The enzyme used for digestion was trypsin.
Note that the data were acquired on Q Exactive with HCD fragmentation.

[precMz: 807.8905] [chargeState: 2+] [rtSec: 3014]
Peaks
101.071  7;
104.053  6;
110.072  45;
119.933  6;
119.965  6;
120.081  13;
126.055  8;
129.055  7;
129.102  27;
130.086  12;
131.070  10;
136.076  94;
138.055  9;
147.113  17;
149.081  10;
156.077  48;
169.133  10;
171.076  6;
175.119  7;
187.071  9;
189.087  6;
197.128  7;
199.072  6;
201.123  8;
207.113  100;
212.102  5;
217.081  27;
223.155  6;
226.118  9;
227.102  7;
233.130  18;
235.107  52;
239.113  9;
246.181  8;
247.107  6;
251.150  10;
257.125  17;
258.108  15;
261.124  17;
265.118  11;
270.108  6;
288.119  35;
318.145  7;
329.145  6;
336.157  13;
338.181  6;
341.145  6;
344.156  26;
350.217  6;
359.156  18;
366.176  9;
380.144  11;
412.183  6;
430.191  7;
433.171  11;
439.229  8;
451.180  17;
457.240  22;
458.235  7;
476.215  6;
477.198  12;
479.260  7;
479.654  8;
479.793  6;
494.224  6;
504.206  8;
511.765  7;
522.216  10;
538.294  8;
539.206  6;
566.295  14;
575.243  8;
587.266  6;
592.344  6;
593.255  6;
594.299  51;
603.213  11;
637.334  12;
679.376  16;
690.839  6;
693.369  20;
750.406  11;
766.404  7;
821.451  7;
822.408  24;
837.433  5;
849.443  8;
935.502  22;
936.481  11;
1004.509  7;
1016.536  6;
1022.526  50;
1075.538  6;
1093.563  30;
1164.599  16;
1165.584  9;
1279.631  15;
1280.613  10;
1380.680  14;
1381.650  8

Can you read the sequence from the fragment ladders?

The 2+ precursor at m/z 807.8905 corresponds to a neutral mass of 1613.766 Da.

The y series goes from the C-terminus, and its starting value is water plus a proton (19.018):
y1 156.077: +137.059 = H
y2 257.125: +101.048 = T
y3 344.156: +87.031 = S
y4 457.240: +113.084 = L/I
y5 594.299: +137.059 = H
y6 693.369: +99.070 = V
y7 822.408: +129.039 = E
y8 935.502: +113.094 = L/I
y9 1022.526: +87.024 = S
y10 1093.563: +71.037 = A
y11 1164.599: +71.036 = A
y12 1279.631: +115.032 = D
y13 1380.680: +101.049 = T
Taking the last y ion from MH+ leaves 234.09 = a gap (could be A + Y, or F + S, or H + P, in either order)

Beginning at a proton (1.007), read the b ions from the N-terminus:
b2 235.107: +234.100 = a gap (could be A + Y, or F + S, or H + P, in either order)
b3 336.157: +101.050 = T
b4 451.180: +115.023 = D
b5 522.216: +71.036 = A
b6 593.255: +71.039 = A

What the steps support is [234.100]TDAASLEVHLSTH; they leave the rest open. L stands for leucine or isoleucine, which have the same mass.

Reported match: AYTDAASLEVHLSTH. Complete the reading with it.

AY accounts for the 234.100 gap (calc. 234.100).
Peptide mass: 1613.769 Da (calculated).

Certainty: firm
Fragment ions:
* 156.077 = y1
* 257.125 = y2
* 344.156 = y3
* 457.240 = y4
* 594.299 = y5
* 693.369 = y6
* 822.408 = y7
* 935.502 = y8
* 1022.526 = y9
* 511.765 = y9^2+
* 1093.563 = y10
* 1164.599 = y11
* 1279.631 = y12
* 1380.680 = y13
* 690.839 = y13^2+
* 235.107 = b2
* 336.157 = b3
* 451.180 = b4
* 522.216 = b5
* 593.255 = b6
* 239.113 = y2-H2O
* 439.229 = y4-H2O
* 1004.509 = y9-H2O
* 1075.538 = y10-H2O
* 318.145 = b3-H2O
* 433.171 = b4-H2O
* 504.206 = b5-H2O
* 575.243 = b6-H2O
* 207.113 = a2
* 494.224 = a5
* 171.076 = internal-ST-H2O
* 187.071 = internal-DA
* 189.087 = internal-ST
* 199.072 = internal-TD-H2O
* 201.123 = internal-SL
* 217.081 = internal-TD
* 223.155 = internal-HL-CO
* 247.107 = internal-YT-H2O
* 251.150 = internal-HL
* 258.108 = internal-DAA
* 265.118 = internal-YT
* 270.108 = internal-TDA-H2O
* 288.119 = internal-TDA
* 338.181 = internal-HLS
* 350.217 = internal-VHL
* 359.156 = internal-TDAA
* 366.176 = internal-EVH
* 380.144 = internal-YTD
* 479.260 = internal-LEVH
* 110.072 = H immonium
* 136.076 = Y immonium